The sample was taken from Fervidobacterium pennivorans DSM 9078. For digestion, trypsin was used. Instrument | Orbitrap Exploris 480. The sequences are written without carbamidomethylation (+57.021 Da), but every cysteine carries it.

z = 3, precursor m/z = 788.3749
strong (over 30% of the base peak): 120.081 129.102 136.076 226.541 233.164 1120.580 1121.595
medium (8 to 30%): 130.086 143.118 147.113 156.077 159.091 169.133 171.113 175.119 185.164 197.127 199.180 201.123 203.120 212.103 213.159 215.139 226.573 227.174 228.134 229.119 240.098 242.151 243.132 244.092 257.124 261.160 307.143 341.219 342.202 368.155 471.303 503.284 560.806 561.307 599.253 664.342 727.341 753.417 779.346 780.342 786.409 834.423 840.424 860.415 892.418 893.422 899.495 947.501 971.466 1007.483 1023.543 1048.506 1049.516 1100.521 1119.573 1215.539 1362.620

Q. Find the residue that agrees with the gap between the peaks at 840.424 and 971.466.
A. Observed difference: 131.042. Matching residue: methionine (M). Residue mass: 131.040.

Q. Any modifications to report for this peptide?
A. None to report.

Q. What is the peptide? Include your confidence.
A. FLQQQLNEFDEMLKEYCK (confidence 99%)

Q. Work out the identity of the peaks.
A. 120.081 is immonium F; 129.102 is y1-H2O; 130.086 is y1-NH3; 136.076 is immonium Y; 147.113 is y1; 233.164 is a2; 261.160 is b2; 307.143 is y2; 599.253 is y4; 727.341 is y5; 840.424 is y6; 971.466 is y7; 1100.521 is y8; 1215.539 is y9; 1362.620 is y10

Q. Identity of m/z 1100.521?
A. At m/z 1100.521 the ion is y8, which denotes the last 8 residues (EMLKEYCK), charge 1+.

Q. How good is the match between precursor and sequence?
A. The calculated value is m/z 788.3731, and the resulting error is +2.3 ppm.

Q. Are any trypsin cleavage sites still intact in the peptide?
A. Cleavage did not occur after K14; the total is 1.